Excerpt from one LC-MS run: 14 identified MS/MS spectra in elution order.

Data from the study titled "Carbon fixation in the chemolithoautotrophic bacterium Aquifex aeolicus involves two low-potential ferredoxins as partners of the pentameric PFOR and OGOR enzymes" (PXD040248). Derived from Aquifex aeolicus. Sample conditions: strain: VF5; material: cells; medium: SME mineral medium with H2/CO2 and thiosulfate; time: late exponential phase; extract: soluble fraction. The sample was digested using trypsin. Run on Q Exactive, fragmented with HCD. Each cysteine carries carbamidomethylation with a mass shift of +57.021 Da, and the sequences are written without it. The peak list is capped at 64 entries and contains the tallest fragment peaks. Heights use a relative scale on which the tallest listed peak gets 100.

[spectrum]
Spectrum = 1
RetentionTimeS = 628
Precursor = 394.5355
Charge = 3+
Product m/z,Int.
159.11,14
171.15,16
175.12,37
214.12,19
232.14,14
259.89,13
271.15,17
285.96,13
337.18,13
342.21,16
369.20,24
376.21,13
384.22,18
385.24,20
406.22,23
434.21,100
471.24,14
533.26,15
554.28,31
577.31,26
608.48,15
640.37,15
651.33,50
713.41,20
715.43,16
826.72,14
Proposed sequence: RNYPPGQHGR 99%
What each peak is: 175.12: y1 | 232.14: y2 | 271.15: b2 | 369.20: y3 | 406.22: a3 | 434.21: b3 | 554.28: y5 | 651.33: y6

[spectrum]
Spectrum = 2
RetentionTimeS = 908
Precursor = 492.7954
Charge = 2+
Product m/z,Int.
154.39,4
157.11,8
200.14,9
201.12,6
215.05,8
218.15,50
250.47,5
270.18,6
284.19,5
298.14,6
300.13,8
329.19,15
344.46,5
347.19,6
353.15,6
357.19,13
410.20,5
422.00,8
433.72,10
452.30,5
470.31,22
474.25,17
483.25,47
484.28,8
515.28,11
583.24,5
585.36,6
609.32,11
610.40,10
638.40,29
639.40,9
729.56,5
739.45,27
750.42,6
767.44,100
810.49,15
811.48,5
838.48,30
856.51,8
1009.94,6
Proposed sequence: RVLTPAEAK 99%
What each peak is: 200.14: y2-H2O | 201.12: y2-NH3 | 218.15: y2 | 284.19: b5^2 | 298.14: int PAE | 329.19: y3-H2O | 347.19: y3 | 452.30: b4-H2O | 470.31: b4 | 484.28: p-NH3^2 | 515.28: y5 | 610.40: a6 | 638.40: b6 | 739.45: a7 | 750.42: b7-NH3 | 767.44: b7 | 810.49: a8 | 838.48: b8

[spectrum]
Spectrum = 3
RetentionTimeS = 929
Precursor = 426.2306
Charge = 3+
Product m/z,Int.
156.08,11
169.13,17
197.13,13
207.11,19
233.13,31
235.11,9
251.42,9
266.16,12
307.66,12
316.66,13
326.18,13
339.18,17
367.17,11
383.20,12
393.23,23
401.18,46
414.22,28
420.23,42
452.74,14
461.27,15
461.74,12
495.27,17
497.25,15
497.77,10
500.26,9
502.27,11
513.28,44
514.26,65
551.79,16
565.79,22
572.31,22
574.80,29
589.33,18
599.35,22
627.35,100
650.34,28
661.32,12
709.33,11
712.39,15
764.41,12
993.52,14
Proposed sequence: REDLLHTGAHK 99%
What each peak is: 266.16: y2-H2O | 316.66: y6-H2O^2 | 367.17: int HTGA | 401.18: b3 | 420.23: p-H2O^3 | 452.74: b8-H2O^2 | 461.74: b8^2 | 495.27: y5-H2O | 497.25: b9^2 | 513.28: y5 | 514.26: b4 | 551.79: y10-H2O^2 | 565.79: b10^2 | 599.35: a5 | 627.35: b5 | 650.34: y6 | 764.41: b6 | 993.52: b9

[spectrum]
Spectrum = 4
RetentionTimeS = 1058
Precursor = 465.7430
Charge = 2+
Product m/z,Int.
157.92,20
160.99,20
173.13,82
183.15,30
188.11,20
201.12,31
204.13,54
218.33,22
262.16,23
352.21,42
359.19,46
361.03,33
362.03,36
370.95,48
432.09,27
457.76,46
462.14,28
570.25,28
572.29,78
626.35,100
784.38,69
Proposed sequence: RGWATPDK 85%
What each peak is: 359.19: y3 | 572.29: b5 | 784.38: b7

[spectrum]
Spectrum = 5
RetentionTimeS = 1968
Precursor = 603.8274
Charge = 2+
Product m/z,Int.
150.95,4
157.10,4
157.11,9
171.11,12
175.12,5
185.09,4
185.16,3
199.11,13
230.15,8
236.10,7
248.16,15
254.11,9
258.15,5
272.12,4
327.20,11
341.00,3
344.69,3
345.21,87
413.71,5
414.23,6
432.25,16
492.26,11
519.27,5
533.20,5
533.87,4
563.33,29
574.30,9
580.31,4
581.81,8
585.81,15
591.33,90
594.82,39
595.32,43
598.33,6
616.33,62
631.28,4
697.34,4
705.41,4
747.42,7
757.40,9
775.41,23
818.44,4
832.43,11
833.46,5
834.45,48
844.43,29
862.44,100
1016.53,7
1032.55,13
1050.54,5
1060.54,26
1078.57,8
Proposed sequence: RTYAVPSSPTK 99%
What each peak is: 157.10: int PS-CO | 171.11: int AV | 185.09: int PS | 199.11: int PT | 230.15: y2-H2O | 248.16: y2 | 254.11: int PSS-H2O | 272.12: int PSS | 327.20: y3-H2O | 344.69: b6^2 | 345.21: y3 | 414.23: y4-H2O | 432.25: y4 | 492.26: b4 | 519.27: y5 | 563.33: a5 | 574.30: b5-NH3 | 591.33: b5 | 594.82: p-H2O^2 | 595.32: p-NH3^2 | 598.33: y6-H2O | 616.33: y6 | 747.42: a7 | 757.40: b7-H2O | 775.41: b7 | 834.45: a8 | 844.43: b8-H2O | 862.44: b8 | 1032.55: a10 | 1050.54: y10 | 1060.54: b10

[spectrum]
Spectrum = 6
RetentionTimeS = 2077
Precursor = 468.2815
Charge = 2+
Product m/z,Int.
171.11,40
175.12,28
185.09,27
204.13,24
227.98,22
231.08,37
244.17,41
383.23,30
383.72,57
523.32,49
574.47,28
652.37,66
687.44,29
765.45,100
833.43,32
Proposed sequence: AVIEFTKK 90%
What each peak is: 171.11: b2 | 383.23: y6^2 | 652.37: y5 | 765.45: y6

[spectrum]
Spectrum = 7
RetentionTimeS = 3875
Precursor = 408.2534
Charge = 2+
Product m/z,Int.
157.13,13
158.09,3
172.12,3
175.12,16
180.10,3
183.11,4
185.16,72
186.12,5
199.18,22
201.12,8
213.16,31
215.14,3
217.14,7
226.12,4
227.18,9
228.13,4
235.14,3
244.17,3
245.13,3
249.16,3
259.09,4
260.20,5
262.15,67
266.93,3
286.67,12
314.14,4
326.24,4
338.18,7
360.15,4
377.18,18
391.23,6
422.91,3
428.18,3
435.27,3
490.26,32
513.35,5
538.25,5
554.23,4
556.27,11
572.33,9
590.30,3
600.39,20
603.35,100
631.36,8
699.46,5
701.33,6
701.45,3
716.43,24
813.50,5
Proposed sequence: VLLIDSR 99%
What each peak is: 158.09: y1-NH3 | 175.12: y1 | 185.16: a2 | 199.18: int LL-CO | 213.16: b2 | 227.18: int LL | 245.13: y2-NH3 | 262.15: y2 | 326.24: b3 | 360.15: y3-NH3 | 377.18: y3 | 490.26: y4 | 603.35: y5 | 716.43: y6

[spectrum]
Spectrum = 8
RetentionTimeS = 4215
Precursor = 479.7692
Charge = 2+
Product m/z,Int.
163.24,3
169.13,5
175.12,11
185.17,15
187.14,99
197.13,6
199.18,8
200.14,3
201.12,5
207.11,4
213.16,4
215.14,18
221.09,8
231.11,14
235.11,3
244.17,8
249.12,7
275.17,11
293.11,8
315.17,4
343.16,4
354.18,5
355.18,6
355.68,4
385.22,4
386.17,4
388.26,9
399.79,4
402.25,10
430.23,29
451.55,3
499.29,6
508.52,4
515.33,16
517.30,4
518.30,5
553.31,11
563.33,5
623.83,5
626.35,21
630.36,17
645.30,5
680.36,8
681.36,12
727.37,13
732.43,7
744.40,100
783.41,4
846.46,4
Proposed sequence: TINDILNR 99%
What each peak is: 175.12: y1 | 187.14: a2 | 197.13: b2-H2O | 215.14: b2 | 343.16: int IND | 385.22: y3-NH3 | 402.25: y3 | 515.33: y4 | 630.36: y5 | 727.37: y6-NH3 | 744.40: y6

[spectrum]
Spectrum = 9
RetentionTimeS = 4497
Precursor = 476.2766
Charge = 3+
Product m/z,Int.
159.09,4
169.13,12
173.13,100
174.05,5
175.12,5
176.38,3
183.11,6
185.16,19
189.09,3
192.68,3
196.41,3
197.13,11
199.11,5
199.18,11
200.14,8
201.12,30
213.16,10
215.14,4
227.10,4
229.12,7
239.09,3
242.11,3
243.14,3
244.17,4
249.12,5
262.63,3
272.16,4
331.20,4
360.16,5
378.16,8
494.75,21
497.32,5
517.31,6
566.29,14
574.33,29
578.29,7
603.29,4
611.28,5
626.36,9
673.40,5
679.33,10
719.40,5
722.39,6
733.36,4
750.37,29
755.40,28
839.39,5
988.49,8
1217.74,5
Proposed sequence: IVIIPDGVKETDK 90%
What each peak is: 185.16: a2 | 213.16: b2 | 494.75: y9^2 | 574.33: b11-H2O^2 | 603.29: y5-NH3 | 719.40: y6 | 988.49: y9

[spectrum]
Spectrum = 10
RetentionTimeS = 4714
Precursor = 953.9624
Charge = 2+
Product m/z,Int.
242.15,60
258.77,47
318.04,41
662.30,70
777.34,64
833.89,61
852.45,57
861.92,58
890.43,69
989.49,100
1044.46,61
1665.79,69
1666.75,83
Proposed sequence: LQGSGNDFVVIDDRDEK 90%
What each peak is: 242.15: b2 | 662.30: y5 | 777.34: y6 | 890.43: y7 | 989.49: y8 | 1665.79: y15

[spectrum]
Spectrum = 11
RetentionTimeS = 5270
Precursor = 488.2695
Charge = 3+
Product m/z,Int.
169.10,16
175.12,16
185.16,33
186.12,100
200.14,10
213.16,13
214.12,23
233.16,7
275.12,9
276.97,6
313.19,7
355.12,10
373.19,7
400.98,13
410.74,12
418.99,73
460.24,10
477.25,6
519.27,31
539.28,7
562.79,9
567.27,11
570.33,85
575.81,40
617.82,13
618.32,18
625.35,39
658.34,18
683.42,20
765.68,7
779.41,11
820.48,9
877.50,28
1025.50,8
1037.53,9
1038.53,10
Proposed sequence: NVVLCGHLPNLAR 99%
What each peak is: 175.12: y1 | 185.16: int VL-CO | 186.12: a2 | 213.16: int VL | 214.12: b2 | 313.19: b3 | 355.12: int CGH | 410.74: y7^2 | 519.27: y9^2 | 570.33: y5 | 575.81: y10^2 | 625.35: y11^2 | 683.42: y6 | 820.48: y7 | 877.50: y8 | 1037.53: y9 | 1038.53: y9 M+1

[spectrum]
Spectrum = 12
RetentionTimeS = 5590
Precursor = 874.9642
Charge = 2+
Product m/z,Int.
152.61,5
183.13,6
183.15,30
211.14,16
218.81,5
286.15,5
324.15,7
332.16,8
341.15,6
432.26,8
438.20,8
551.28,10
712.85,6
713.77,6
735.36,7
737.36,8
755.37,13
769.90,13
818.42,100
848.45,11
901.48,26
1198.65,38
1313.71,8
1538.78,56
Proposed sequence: LPPENPSLPKEDWVK 90%
What each peak is: 183.15: a2 | 211.14: b2 | 324.15: int PPE | 341.15: int PEN | 432.26: y3 | 438.20: int PPEN | 551.28: b5 | 755.37: int PKEDWV | 769.90: y13^2 | 818.42: y14^2 | 848.45: b8 | 901.48: y7 | 1198.65: y10 | 1538.78: y13

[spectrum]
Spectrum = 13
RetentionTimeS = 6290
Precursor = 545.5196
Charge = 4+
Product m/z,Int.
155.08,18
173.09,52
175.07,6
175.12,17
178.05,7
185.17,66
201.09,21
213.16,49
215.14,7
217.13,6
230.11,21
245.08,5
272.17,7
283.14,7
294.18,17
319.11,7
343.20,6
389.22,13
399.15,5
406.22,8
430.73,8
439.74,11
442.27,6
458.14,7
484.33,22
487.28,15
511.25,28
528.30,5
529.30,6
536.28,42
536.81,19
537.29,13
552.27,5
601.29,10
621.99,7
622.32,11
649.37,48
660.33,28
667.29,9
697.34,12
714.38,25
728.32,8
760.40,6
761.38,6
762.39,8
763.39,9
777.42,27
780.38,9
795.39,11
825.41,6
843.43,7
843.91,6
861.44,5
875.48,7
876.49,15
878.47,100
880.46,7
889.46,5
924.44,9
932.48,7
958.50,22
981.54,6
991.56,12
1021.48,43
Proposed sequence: AEDSELRIPFPEKDEEFK 90%
What each peak is: 173.09: a2 | 201.09: b2 | 294.18: y2 | 511.25: y8^2 | 552.27: y4 | 621.99: y15^3 | 622.32: y15^3 M+1 | 660.33: y16^3 | 667.29: y5 | 795.39: y6 | 880.46: y14-NH3^2 | 924.44: y7 | 932.48: y15^2 | 1021.48: y8
Probably co-isolated: VLTQLFVDR (2+, m/z 545.82): 175.12: y1 | 213.16: b2 | 389.22: y3 | 442.27: b4 | 536.28: y4 | 649.37: y5 | 777.42: y6 | 878.47: y7 | 991.56: y8

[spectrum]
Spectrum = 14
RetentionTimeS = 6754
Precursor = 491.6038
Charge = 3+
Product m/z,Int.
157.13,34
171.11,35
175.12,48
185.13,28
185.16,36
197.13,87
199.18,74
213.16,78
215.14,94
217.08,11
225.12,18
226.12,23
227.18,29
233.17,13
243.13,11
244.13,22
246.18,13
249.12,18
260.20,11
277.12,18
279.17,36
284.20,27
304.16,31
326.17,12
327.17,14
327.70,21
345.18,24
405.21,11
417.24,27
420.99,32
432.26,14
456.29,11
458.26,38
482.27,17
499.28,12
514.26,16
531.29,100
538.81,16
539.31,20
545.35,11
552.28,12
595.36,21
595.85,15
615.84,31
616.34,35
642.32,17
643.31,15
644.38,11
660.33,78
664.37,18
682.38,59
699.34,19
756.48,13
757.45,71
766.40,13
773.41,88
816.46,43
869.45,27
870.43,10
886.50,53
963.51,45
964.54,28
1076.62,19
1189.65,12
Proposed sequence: EITDKILENLER 99%
What each peak is: 175.12: y1 | 215.14: a2 | 225.12: b2-H2O | 243.13: b2 | 304.16: y2 | 326.17: b3-H2O | 327.17: int TDK-H2O | 345.18: int TDK | 417.24: y3 | 458.26: int ITDK | 499.28: y8-NH3^2 | 514.26: y4-NH3 | 531.29: y4 | 615.84: y10^2 | 616.34: y10^2 M+1 | 642.32: y5-H2O | 643.31: y5-NH3 | 660.33: y5 | 682.38: b6-H2O | 773.41: y6 | 886.50: y7